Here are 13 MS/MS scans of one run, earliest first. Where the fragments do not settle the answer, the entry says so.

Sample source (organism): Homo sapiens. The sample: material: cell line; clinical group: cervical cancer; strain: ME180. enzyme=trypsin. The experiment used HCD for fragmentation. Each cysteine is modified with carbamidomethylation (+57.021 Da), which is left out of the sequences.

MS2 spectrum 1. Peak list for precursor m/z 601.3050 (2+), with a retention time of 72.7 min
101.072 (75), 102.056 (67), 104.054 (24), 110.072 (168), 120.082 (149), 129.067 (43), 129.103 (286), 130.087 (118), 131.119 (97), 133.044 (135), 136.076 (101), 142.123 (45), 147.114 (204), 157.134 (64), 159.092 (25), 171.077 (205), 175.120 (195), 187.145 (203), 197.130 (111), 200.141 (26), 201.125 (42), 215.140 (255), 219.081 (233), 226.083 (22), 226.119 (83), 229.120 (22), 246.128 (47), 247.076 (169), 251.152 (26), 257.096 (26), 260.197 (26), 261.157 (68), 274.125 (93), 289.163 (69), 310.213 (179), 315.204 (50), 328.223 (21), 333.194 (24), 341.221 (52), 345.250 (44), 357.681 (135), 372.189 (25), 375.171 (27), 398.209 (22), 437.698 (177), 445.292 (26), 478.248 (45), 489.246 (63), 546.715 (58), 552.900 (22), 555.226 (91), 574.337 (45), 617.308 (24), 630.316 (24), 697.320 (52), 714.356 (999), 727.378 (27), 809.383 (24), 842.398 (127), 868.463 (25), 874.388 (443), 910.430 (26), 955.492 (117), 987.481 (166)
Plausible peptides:
#1 LTICPQAENR: 0.99
Mods: only the fixed ones; Theoretical neutral mass: 1200.5921 Da
Annotated peaks:
101.072,imm(Q)
102.056,imm(E)
133.044,imm(C(cam))
175.120,y1+
187.145,a2+
197.130,b2-H2O+
215.140,b2+
226.119,int. PQ
246.128,int. IC-CO
274.125,int. IC
289.163,y2+
310.213,b3-H2O+
328.223,b3+
357.681,y6++
375.171,int. TIC
437.698,y7++
489.246,y4+
617.308,y5+
714.356,y6+
874.388,y7+
987.481,y8+

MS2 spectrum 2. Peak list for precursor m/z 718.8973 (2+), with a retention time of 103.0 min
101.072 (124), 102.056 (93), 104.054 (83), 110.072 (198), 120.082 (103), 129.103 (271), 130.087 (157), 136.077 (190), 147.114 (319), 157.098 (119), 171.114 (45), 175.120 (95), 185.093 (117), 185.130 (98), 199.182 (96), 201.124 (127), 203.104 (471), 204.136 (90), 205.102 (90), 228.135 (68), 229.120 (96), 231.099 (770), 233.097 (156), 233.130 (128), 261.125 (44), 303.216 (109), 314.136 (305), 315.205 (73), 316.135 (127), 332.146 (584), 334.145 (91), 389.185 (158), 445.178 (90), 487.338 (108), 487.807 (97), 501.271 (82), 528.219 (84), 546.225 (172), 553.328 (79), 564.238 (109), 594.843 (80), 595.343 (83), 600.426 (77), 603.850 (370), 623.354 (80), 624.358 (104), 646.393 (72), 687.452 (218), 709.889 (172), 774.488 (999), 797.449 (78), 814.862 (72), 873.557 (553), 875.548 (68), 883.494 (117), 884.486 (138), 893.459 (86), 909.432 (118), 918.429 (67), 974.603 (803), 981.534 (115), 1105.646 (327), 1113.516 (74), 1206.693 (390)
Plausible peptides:
#1 TETMTVSSLAIRK: 0.99
Mods: none; Theoretical neutral mass: 1435.7705 Da
Annotated peaks:
102.056,imm(E)
104.054,imm(M)
129.103,y1-H2O+
130.087,y1-NH3+
147.114,y1+
185.130,int. LA
201.124,int. TV
203.104,a2+
205.102,int. TM-CO
231.099,b2+
233.097,int. TM
303.216,y2+
314.136,b3-H2O+
316.135,int. TMT-H2O
332.146,b3+
334.145,int. TMT
445.178,b4-H2O+
487.338,y4+
487.807,y9++
546.225,b5-H2O+
553.328,y10++
564.238,b5+
594.843,y11-H2O++
595.343,y11-NH3++
600.426,y5+
603.850,y11++
687.452,y6+
709.889,p-H2O++
774.488,y7+
873.557,y8+
974.603,y9+
1105.646,y10+
1206.693,y11+

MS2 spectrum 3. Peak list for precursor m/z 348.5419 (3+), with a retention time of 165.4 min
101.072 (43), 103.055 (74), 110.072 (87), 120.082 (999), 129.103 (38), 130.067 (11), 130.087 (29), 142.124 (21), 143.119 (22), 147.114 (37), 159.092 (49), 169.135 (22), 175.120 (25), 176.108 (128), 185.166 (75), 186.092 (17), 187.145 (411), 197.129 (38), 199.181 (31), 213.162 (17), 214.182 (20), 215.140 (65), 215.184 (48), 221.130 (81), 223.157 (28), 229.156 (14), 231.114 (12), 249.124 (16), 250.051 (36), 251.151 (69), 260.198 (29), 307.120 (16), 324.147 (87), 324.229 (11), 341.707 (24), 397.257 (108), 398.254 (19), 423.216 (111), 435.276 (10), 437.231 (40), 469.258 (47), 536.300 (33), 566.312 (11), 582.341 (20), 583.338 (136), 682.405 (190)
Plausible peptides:
#1 FTIVWHLK: 0.99
Mods: none; Theoretical neutral mass: 1042.5964 Da
Annotated peaks:
110.072,imm(H)
120.082,imm(F)
129.103,y1-H2O+
130.087,y1-NH3+
147.114,y1+
159.092,imm(W)
185.166,int. IV-CO
187.145,int. TI-CO
197.129,int. TI-H2O
213.162,int. IV
215.140,int. TI
221.130,a2+
223.157,int. HL-CO
231.114,b2-H2O+
249.124,b2+
251.151,int. HL
260.198,y2+
324.147,int. WH
341.707,y5++
397.257,y3+
423.216,int. VWH
437.231,int. WHL
536.300,int. IVWH
566.312,y4-NH3+
583.338,y4+
682.405,y5+

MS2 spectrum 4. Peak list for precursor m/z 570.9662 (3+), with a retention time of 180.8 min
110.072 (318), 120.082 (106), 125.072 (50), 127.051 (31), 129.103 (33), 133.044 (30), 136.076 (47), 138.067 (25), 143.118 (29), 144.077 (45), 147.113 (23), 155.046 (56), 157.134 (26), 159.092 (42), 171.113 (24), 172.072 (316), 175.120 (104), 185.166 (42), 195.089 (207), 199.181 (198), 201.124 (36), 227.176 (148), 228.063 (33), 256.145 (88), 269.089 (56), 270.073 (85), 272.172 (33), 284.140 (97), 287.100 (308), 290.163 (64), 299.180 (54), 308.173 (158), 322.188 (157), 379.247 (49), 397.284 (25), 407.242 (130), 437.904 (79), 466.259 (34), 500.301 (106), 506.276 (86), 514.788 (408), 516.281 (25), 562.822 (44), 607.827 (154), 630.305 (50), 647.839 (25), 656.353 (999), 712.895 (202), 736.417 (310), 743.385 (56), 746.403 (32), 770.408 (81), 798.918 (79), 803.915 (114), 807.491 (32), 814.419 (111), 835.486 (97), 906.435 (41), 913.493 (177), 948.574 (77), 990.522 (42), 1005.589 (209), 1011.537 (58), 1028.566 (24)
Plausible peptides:
#1 NGDLPWPPLRNEFR: 0.99
Mods: none; Theoretical neutral mass: 1709.8638 Da
Annotated peaks:
120.082,imm(F)
144.077,a2+
155.046,b2-NH3+
159.092,imm(W)
172.072,b2+
175.120,y1+
256.145,int. PW-CO
269.089,b3-H2O+
270.073,b3-NH3+
284.140,int. PW
287.100,b3+
322.188,y2+
466.259,y7++
506.276,y8-NH3++
514.788,y8++
607.827,y9++
647.839,y10-NH3++
656.353,y10++
712.895,y11++
770.408,y12++
798.918,y13++
913.493,y7-H2O+
1011.537,y8-NH3+
1028.566,y8+

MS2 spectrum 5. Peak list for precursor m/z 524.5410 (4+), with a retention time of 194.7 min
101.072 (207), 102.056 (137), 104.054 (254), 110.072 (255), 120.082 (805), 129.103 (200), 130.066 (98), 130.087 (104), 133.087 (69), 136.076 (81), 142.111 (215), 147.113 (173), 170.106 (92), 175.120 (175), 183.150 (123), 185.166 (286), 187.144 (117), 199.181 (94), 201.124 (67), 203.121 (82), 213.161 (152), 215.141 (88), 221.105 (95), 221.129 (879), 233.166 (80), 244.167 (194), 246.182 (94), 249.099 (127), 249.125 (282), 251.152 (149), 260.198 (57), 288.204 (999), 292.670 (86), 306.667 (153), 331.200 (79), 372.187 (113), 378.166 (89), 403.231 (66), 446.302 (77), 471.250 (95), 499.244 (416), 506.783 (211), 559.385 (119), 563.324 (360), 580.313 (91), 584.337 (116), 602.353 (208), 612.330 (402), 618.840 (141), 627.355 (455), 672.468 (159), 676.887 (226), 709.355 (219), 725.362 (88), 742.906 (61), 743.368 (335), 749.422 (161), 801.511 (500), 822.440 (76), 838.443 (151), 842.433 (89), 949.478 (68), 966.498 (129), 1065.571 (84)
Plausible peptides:
#1 (pyro)-QHLHLMVQLLRPQDDIR: 0.99
Mods: cyclisation to pyroglutamate on the N-terminus; Theoretical neutral mass: 2094.1157 Da
Annotated peaks:
101.072,imm(Q)
104.054,imm(M)
110.072,imm(H)
175.120,y1+
221.105,a2+
249.099,b2+
251.152,int. HL
288.204,y2+
306.667,b5++
372.187,b6++
403.231,y3+
471.250,a4+
499.244,b4+
506.783,y8++
563.324,y9++
584.337,a5+
612.330,b5+
618.840,y10-NH3++
627.355,y10++
676.887,b11++
725.362,b6-H2O+
743.368,b6+
838.443,b14-NH3++
842.433,b7+
1065.571,b9-H2O+
Likely also present: TFELISVIK (2+, m/z 525.32): y1+ 147.113, b2+ 249.125, y2+ 260.198, b3+ 378.166, y4+ 446.302, y5+ 559.385, y6+ 672.468, y7+ 801.511

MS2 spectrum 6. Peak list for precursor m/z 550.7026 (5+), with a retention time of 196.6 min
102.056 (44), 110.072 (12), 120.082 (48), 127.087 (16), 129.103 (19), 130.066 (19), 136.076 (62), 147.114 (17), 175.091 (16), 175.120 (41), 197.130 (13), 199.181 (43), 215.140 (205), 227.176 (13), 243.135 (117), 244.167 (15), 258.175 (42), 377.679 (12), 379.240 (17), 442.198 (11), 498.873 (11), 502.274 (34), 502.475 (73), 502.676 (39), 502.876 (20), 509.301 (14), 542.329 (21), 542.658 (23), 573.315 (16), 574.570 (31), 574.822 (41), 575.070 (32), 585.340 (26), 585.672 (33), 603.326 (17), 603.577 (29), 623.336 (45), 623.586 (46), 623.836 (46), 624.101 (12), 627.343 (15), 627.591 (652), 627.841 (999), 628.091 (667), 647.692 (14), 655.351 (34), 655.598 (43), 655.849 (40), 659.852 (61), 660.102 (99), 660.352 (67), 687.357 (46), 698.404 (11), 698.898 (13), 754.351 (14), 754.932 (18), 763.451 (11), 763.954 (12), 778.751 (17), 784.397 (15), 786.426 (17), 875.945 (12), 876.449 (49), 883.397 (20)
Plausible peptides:
#1 IEPDRAQADEVLQLREELEALRR: 0.90
Mods: none; Theoretical neutral mass: 2748.4519 Da
Annotated peaks:
102.056,imm(E)
175.120,y1+
215.140,a2+
243.135,b2+
258.175,y4++
379.240,y6++
502.274,y21^5
502.475,y21^5 isotope
502.676,y21^5 2nd isotope
502.876,y21^5 3rd isotope
509.301,y12+++
542.329,y13+++
585.340,y14+++
585.672,y14+++ isotope
754.932,y12-NH3++
763.451,y12++
763.954,y12++ isotope

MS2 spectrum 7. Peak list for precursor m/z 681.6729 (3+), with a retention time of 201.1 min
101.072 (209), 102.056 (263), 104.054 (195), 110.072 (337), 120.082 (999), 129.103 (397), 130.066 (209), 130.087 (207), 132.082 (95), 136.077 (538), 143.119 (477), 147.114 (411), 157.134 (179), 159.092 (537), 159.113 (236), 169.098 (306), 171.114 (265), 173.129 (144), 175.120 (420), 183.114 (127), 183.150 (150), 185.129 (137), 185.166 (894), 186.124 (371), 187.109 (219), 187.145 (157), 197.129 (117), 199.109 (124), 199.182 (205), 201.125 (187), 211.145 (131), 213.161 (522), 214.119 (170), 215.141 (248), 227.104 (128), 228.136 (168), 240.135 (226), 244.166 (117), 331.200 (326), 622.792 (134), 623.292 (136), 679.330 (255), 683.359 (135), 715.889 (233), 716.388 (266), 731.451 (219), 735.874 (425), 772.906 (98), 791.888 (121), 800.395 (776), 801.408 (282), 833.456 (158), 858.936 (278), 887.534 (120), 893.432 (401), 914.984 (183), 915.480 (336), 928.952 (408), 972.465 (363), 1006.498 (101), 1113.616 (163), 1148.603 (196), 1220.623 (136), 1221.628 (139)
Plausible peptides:
#1 VSAWELINSEYFSEGRR: 0.99
Mods: none; Theoretical neutral mass: 2041.9858 Da
Annotated peaks:
102.056,imm(E)
120.082,imm(F)
136.077,imm(Y)
159.092,imm(W)
159.113,a2+
169.098,b2-H2O+
175.120,y1+
187.109,b2+
240.135,b3-H2O+
622.792,y10++
623.292,y10++ isotope
679.330,y11++
735.874,y12++
791.888,y13-NH3++
800.395,y13++
893.432,y14++
928.952,y15++
972.465,y16++

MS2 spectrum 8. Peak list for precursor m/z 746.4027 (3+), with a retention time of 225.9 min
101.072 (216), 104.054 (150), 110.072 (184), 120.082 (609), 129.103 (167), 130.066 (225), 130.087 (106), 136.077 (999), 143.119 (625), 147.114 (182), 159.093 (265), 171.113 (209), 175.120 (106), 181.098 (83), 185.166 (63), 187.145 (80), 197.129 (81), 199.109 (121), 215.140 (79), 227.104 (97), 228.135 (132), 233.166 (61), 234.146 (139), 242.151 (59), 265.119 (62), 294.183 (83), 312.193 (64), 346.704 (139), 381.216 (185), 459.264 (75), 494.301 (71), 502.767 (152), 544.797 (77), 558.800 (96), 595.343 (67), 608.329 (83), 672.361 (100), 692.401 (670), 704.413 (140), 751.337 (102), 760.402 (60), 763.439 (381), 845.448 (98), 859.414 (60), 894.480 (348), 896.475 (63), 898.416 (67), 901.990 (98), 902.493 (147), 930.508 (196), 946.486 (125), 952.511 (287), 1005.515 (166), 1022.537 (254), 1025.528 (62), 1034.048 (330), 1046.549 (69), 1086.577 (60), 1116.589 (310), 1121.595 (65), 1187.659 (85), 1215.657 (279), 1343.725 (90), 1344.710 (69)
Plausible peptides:
#1 GLYTLRPEWVQMAPTLFSK: 0.99
Mods: none; Theoretical neutral mass: 2236.1714 Da
Annotated peaks:
101.072,imm(Q)
104.054,imm(M)
120.082,imm(F)
129.103,y1-H2O+
130.087,y1-NH3+
136.077,imm(Y)
143.119,a2+
147.114,y1+
159.093,imm(W)
171.113,b2+
181.098,int. PT-H2O
187.145,int. TL-CO
197.129,int. TL-H2O
199.109,int. PT
215.140,int. TL
227.104,int. PE
228.135,int. VQ
234.146,y2+
265.119,int. YT
294.183,int. PTL-H2O
312.193,int. PTL
346.704,y6++
381.216,y3+
459.264,int. PTLF
494.301,y4+
502.767,y9-H2O++
558.800,b9++
595.343,y5+
608.329,b10++
672.361,b11++
692.401,y6+
704.413,b6+
763.439,y7+
845.448,y14++
894.480,y8+
901.990,y15++
902.493,y15++ isotope
930.508,b8+
952.511,y16++
1005.515,y9-NH3+
1022.537,y9+
1025.528,y17-NH3++
1034.048,y17++
1116.589,b9+
1187.659,a10+
1215.657,b10+
1343.725,b11+

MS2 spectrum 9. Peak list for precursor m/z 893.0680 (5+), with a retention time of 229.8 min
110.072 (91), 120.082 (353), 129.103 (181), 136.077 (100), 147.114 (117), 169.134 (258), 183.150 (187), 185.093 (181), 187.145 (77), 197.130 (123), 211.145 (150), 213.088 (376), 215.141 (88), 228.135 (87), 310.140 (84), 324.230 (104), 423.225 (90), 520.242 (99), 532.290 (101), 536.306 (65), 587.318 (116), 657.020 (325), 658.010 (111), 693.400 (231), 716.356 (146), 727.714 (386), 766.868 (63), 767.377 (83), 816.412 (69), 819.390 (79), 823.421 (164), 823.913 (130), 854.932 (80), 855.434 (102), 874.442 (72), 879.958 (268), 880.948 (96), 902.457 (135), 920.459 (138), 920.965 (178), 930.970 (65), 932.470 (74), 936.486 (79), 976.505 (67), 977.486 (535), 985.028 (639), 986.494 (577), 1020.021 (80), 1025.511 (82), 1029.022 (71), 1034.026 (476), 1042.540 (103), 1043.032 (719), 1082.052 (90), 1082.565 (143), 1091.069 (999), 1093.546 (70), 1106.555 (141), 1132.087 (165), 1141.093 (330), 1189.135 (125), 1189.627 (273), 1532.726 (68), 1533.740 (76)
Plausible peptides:
#1 EPILNIHDLTQIHSDMNLPVPDPILLTNSHDGLDGPTYKK: 0.90
Mods: none; Theoretical neutral mass: 4460.2686 Da
Annotated peaks:
110.072,imm(H)
129.103,y1-H2O+
136.077,imm(Y)
147.114,y1+
169.134,int. PV-CO
183.150,int. PI-CO
185.093,int. PD-CO
187.145,int. LT-CO
197.130,int. PV
211.145,int. PI
213.088,int. PD
215.141,int. LT
228.135,int. LN
310.140,int. PDP
324.230,int. PIL
423.225,int. PDPI
536.306,int. PDPIL
657.020,y18+++
693.400,y6+
716.356,y13++
727.714,y20+++
766.868,y14++
767.377,y14++ isotope
823.421,y15++
854.932,b15-H2O++
855.434,b15-NH3++
879.958,y16++
920.459,b16-H2O++
920.965,b16-NH3++
932.470,b8+
936.486,y17++
976.505,y18-NH3++
977.486,b17-H2O++
985.028,y18++
986.494,b17++
1025.511,y28+++
1034.026,b18-H2O++
1042.540,y19++
1043.032,b18++
1082.052,y20-H2O++
1082.565,b19-H2O++
1091.069,y20++
1093.546,y10+
1132.087,b20-H2O++
1141.093,b20++
1189.135,y22++
1189.627,b21++
1532.726,y14+
1533.740,y14+ isotope

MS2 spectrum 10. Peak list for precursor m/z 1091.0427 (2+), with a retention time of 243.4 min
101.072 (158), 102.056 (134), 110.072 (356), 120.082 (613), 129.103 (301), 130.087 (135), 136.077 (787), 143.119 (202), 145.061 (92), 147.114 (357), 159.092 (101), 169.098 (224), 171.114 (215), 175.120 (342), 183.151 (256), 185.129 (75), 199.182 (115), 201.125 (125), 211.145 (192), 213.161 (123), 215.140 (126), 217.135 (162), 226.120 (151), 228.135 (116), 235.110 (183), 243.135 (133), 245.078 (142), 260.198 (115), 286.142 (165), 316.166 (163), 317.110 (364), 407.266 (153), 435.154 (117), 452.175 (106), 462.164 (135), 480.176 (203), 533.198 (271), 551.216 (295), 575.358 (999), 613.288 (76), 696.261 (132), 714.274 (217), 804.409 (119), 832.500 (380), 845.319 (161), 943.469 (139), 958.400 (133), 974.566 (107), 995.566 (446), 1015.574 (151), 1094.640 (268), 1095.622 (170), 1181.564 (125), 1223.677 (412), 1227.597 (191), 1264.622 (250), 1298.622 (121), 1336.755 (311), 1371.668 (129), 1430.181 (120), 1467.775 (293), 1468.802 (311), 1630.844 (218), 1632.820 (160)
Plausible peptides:
#1 SGGDYAYMLEVYGSLPAFLK: 0.99
Mods: none; Theoretical neutral mass: 2180.0500 Da
Annotated peaks:
102.056,imm(E)
120.082,imm(F)
129.103,y1-H2O+
130.087,y1-NH3+
136.077,imm(Y)
145.061,b2+
147.114,y1+
169.098,int. PA
183.151,int. LP-CO
201.125,int. SL
211.145,int. LP
215.140,int. LE-CO
235.110,int. YA
243.135,int. LE
260.198,y2+
316.166,int. PAF
317.110,b4+
407.266,y3+
462.164,b5-H2O+
480.176,b5+
533.198,b6-H2O+
551.216,b6+
575.358,y5+
696.261,b7-H2O+
714.274,b7+
832.500,y8+
845.319,b8+
958.400,b9+
995.566,y9+
1094.640,y10+
1223.677,y11+
1336.755,y12+
1467.775,y13+
1630.844,y14+

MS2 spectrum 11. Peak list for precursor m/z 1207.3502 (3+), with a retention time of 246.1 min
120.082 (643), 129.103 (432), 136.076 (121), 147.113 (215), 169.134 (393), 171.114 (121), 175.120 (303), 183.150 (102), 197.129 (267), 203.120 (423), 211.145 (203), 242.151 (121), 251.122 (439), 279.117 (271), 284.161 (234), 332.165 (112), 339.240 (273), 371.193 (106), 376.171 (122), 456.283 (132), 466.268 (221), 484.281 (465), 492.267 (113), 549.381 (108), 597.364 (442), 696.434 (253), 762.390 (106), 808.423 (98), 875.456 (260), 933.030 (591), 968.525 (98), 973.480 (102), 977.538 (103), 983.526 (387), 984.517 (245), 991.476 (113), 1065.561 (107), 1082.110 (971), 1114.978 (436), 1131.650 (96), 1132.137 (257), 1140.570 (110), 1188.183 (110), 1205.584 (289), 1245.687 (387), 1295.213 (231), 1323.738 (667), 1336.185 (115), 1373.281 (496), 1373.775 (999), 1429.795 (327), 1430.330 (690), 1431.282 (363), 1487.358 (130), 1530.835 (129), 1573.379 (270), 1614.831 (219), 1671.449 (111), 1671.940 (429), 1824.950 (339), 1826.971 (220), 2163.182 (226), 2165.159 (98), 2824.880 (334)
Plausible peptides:
#1 FMPVSSLIVGVDLVPIKPLPNVVTLQ(deam)QDITTER: 0.55
#2 FMPVSSLIVGVDLVPIKPLPNVVTLQQ(deam)DITTER: 0.40
These differ only in where the modification sits.
Annotated peaks for the first candidate:
120.082,imm(F)
175.120,y1+
251.122,a2+
279.117,b2+
284.161,int. PVS
339.240,int. PIK
371.193,int. LQ(deam)Q
376.171,b3+
597.364,int. PVSSLI
762.390,b7+
875.456,b8+
968.525,y17-NH3++
991.476,y8+
1082.110,y19++
1131.650,y20++
1188.183,y21++
1205.584,y10+
1245.687,y22++
1295.213,y23++
1323.738,y24++
1373.281,y25++
1373.775,y25++ isotope
1429.795,y26++
1573.379,y29++
1614.831,y14+
1671.449,y31++
1671.940,y31++ isotope
1824.950,y16+
2163.182,y19+

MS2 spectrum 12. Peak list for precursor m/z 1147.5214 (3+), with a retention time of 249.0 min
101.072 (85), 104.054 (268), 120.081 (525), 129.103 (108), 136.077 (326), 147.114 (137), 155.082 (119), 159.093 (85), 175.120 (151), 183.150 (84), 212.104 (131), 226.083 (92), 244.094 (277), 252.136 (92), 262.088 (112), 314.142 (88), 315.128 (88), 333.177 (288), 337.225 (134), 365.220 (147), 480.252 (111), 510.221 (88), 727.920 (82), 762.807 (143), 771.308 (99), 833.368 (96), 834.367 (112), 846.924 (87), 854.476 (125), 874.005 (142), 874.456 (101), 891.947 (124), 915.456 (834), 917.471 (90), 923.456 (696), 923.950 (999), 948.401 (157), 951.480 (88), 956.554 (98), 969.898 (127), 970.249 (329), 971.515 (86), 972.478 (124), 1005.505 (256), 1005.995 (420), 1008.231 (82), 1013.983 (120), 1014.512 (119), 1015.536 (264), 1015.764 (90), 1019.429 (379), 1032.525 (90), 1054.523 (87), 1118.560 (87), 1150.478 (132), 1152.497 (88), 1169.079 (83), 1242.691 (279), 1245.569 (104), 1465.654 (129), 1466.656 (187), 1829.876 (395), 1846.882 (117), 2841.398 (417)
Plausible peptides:
#1 NPTDEYLDAMMNEAPGPINFTM(ox)FLTMFGEK: 0.65
#2 NPTDEYLDAMM(ox)NEAPGPINFTMFLTMFGEK: 0.20
#3 something else: 0.15
These differ only in where the modification sits.
Annotated peaks for the first candidate:
104.054,imm(M)
120.081,imm(F)
129.103,y1-H2O+
136.077,imm(Y)
147.114,y1+
212.104,b2+
252.136,int. PGP
333.177,y3+
365.220,int. PGPI
480.252,y4+
833.368,b7+
923.456,y16++
923.950,y16++ isotope
948.401,b8+
972.478,y8+
1019.429,b9+
1150.478,b10+

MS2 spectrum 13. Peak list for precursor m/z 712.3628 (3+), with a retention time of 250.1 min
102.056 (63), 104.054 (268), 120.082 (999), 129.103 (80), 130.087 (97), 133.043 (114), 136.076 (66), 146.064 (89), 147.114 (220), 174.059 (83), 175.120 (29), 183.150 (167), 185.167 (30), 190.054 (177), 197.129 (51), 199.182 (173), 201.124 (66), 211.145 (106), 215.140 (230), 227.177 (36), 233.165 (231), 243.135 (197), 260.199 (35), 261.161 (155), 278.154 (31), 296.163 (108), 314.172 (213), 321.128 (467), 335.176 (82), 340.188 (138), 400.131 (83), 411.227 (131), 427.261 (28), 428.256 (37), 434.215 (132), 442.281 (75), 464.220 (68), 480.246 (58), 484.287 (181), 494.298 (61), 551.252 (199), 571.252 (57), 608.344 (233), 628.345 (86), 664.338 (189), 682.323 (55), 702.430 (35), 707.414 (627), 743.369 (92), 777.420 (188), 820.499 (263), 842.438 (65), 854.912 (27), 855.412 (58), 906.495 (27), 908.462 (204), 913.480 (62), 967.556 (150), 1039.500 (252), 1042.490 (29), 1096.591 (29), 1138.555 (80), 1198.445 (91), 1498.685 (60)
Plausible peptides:
#1 EIALPIEACVMMLLSEGMK: 0.99
Mods: only the fixed ones; Theoretical neutral mass: 2134.0546 Da
Annotated peaks:
102.056,a1+
104.054,imm(M)
129.103,y1-H2O+
130.087,y1-NH3+
133.043,imm(C(cam))
147.114,y1+
215.140,a2+
243.135,b2+
278.154,y2+
296.163,b3-H2O+
314.172,b3+
335.176,y3+
340.188,int. PIE
411.227,int. PIEA
427.261,b4+
464.220,y4+
551.252,y5+
664.338,y6+
777.420,y7+
854.912,y15++
908.462,y8+
1039.500,y9+
1498.685,y13+